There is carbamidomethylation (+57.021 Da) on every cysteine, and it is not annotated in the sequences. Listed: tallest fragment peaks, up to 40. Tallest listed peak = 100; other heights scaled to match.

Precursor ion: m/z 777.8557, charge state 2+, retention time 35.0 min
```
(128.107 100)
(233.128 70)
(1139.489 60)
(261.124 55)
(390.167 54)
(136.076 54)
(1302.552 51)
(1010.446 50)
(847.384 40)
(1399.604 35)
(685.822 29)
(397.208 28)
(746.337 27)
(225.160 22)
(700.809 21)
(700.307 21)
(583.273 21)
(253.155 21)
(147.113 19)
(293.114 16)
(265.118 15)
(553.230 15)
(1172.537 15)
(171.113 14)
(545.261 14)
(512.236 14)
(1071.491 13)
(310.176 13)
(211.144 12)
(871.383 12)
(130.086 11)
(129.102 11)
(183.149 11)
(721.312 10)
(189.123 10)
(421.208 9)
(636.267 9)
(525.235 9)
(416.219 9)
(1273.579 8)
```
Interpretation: [Acetyl]-LPYEYTYADSYK
Certainty: probable
Lower-ranked matches: none
Chemical formula: C74H99N13O24 | Theoretical neutral mass: 1553.6926 Da | Precursor mass error: +2.7 ppm | Observed mass: 1553.697 Da
Interpreted peaks:
```
(128.107 100) = a1+
(233.128 70) = int. PY-CO
(1139.489 60) = y9+
(261.124 55) = int. PY
(390.167 54) = int. PYE
(136.076 54) = imm. Y
(1302.552 51) = y10+
(1010.446 50) = y8+
(847.384 40) = y7+
(1399.604 35) = y11+
(685.822 29) = unassigned
(397.208 28) = y3+
(746.337 27) = y6+
(225.160 22) = a2+
(700.809 21) = y11++ 13C
(700.307 21) = y11++
(583.273 21) = y5+
(253.155 21) = b2+
(147.113 19) = y1+
(293.114 16) = int. YE
(265.118 15) = int. YT
(553.230 15) = int. PYEY
(1172.537 15) = unassigned
(171.113 14) = unassigned
(545.261 14) = b4+
(512.236 14) = y4+
(1071.491 13) = unassigned
(310.176 13) = y2+
(211.144 12) = unassigned
(871.383 12) = unassigned
(130.086 11) = y1-NH3+
(129.102 11) = y1-H2O+
(183.149 11) = unassigned
(721.312 10) = unassigned
(189.123 10) = unassigned
(421.208 9) = unassigned
(636.267 9) = unassigned
(525.235 9) = unassigned
(416.219 9) = b3+
(1273.579 8) = unassigned
```

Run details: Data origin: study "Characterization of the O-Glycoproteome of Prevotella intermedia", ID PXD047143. The sample is from Prevotella intermedia ATCC 25611 = DSM 20706. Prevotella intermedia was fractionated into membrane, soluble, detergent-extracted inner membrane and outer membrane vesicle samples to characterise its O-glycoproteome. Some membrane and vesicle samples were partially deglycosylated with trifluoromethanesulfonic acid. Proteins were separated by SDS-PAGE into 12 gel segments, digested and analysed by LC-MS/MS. The sample: strain: ATCC 25611. The digestion used trypsin. Note that the instrument was Orbitrap Fusion Lumos.